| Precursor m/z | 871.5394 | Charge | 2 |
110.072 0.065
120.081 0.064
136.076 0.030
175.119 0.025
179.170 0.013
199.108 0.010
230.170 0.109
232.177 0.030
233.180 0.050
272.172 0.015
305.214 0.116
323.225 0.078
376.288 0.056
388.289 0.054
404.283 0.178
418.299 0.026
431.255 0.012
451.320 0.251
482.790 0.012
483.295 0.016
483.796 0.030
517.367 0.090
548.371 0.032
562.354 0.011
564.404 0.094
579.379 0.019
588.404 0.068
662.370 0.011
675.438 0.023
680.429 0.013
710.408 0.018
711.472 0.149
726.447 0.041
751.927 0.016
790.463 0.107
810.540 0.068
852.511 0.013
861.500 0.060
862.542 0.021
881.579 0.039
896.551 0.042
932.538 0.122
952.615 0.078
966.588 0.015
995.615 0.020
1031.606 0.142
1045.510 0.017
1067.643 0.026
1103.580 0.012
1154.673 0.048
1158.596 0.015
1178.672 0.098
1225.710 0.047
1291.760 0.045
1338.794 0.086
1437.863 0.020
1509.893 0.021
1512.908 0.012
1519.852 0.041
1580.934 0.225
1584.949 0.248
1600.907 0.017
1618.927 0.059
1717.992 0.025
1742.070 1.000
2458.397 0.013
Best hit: [TMTpro]-VLASDAAVFLK[TMTpro] (prob. 99%)
Mods: a TMTpro tag on the N-terminus and a TMTpro tag on K11
Monoisotopic mass: 1741.0635 Da
Mass error: +0.4 ppm
Bonds covered: 10 of 10
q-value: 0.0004
Species: Python bivittatus
Order taken from the database: none
Fragment assignments: imm. F = 120.081, intact tag = 305.214, a1 = 376.288, b1 = 404.283, y1 = 451.320, b2 = 517.367, y2 = 564.404, b3 = 588.404, b4 = 675.438, y3 = 711.472, b5 = 790.463, y4 = 810.540, b6 = 861.500, p-H2O²⁺ = 862.542, y5 = 881.579, b7 = 932.538, y6 = 952.615, b8 = 1031.606, y7 = 1067.643, y8 = 1154.673, b9 = 1178.672, y9 = 1225.710, b10 = 1291.760, y10 = 1338.794, p = 1742.070

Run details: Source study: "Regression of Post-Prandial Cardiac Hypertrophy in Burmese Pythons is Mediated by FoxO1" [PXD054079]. The biological source of the sample is Python bivittatus. Experimental condition: material: heart ventricle tissue; mixed: pooled feeding timepoints (TMT multiplex). Digest: trypsin. The instrument used was Q Exactive HF-X. Multiply charged fragments may be listed at their singly charged m/z, since the data were charge-deconvoluted.